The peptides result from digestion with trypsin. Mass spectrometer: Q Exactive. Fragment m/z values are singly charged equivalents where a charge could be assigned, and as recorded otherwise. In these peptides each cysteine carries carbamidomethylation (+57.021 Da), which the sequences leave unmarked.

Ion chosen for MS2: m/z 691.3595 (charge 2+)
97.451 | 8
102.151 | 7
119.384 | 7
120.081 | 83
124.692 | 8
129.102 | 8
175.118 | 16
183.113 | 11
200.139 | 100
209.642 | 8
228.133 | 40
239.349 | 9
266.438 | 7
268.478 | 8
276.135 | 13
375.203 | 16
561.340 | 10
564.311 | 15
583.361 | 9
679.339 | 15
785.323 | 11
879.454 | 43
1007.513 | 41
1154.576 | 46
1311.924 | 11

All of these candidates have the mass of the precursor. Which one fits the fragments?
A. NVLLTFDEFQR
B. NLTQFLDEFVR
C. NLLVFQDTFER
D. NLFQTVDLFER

D, namely NLFQTVDLFER.

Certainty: very high, 99%
Assigned peaks:
y1	175.118
y4	564.311
y5	679.339
y7	879.454
y8	1007.513
y9	1154.576
b2	228.133
b3	375.203
a2	200.139
int. FQ	276.135
Imm-F	120.081